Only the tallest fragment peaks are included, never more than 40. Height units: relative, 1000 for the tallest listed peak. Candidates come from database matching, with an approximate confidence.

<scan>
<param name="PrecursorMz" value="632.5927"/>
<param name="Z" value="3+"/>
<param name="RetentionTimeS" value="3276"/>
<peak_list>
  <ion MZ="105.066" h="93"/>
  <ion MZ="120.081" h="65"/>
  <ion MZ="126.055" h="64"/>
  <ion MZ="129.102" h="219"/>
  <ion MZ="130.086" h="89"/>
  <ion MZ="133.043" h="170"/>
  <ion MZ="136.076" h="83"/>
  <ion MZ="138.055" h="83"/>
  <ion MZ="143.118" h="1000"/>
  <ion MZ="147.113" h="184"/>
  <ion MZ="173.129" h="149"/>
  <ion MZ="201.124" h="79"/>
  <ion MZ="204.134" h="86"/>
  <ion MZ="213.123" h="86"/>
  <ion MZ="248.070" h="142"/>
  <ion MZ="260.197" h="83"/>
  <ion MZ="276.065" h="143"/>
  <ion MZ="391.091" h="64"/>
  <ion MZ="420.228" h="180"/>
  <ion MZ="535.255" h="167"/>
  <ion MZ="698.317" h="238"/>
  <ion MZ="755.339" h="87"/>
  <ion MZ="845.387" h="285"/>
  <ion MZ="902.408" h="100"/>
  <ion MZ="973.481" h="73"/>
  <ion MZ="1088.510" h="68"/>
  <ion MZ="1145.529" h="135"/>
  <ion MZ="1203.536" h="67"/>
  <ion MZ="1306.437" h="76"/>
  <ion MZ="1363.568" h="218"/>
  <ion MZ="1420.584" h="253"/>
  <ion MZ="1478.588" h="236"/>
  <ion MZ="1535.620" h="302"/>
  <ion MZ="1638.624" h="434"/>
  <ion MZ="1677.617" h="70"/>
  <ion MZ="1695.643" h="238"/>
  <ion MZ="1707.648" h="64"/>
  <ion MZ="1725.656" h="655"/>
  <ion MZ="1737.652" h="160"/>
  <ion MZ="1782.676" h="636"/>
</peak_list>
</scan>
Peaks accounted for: 147.113 (y1 +K); 260.197 (y2 +L); 420.228 (y3 +C[+57.0215]); 535.255 (y4 +D); 698.317 (y5 +Y); 845.387 (y6 +F); 973.481 (y7 +K); 1088.510 (y8 +D); 1203.536 (y9 +D); 1363.568 (y10 +C[+57.0215]); 1535.620 (y11 +D[+57.0215]); 1695.643 (y12 +C[+57.0215]); 1782.676 (y13 +S); 201.124 (b2 +LS); 129.102 (y1-H2O); 130.086 (y1-NH3); 173.129 (a2); 248.070 (int. SC[+57.0215]); 276.065 (int. C[+57.0215]D); 391.091 (int. C[+57.0215]DD); 120.081 (immonium F); 133.043 (immonium C(cam)); 136.076 (immonium Y)
Top candidate: LSC[+57.0215]D[+57.0215]C[+57.0215]DDKFYDC[+57.0215]LK
How sure: 0.55
Could also be: [+57.0215]-LSC[+57.0215]DC[+57.0215]DDKFYDC[+57.0215]LK (0.10); none of these (0.35)
The peaks do not settle the modification site.
Observed mass: 1894.756 Da

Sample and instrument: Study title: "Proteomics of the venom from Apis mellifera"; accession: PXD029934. Organism: Apis mellifera. Conditions of this sample: material: crude venom. enzyme=trypsin. Data acquired on Q Exactive HF-X.